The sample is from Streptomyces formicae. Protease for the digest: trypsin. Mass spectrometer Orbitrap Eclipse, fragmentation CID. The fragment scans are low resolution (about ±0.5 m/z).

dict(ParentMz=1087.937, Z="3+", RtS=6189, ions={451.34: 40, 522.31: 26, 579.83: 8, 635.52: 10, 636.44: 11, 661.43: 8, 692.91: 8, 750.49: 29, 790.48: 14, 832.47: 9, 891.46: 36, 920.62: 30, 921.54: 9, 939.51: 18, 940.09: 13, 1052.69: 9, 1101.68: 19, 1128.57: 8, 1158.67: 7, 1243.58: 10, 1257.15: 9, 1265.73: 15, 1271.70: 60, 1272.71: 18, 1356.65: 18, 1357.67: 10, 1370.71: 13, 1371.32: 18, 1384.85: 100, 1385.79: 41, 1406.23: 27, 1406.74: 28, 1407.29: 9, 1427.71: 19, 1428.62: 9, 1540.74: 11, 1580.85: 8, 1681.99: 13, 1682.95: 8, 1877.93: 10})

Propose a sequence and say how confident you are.
[TMTpro]-AEGVETPIGILPTVDSLDTEGLDLAK[TMTpro]
Certainty: 0.99

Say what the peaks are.
y1+ 451.34
y2+ 522.31
y3+ 635.52
y4+ 750.49
y6+ 920.62
y9+ 1265.73
y12+ 1580.85
y15+ 1877.93
y15++ 939.51
y17++ 1052.69
b4+ 661.43
b5+ 790.48
b6+ 891.46
b8+ 1101.68
b9+ 1158.67
b9++ 579.83
b10+ 1271.70
b10++ 636.44
b11+ 1384.85
b11++ 692.91
b14+ 1681.99
b22++ 1257.15
b24++ 1370.71
b25++ 1406.74
y19-H2O++ 1128.57
y6+ isotope 921.54
b10+ isotope 1272.71
b11+ isotope 1385.79
b14+ isotope 1682.95

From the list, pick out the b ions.
b4, b5, b6, b8, b9, b10, b11, b14, b22, b24 and b25.

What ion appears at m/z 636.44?
The signal at m/z 636.44 is annotated b10++: the first 10 residues (AEGVETPIGI), charge 2+.

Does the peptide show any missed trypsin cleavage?
No.

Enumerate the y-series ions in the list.
y1, y2, y3, y4, y6, y9, y12, y15 and y17.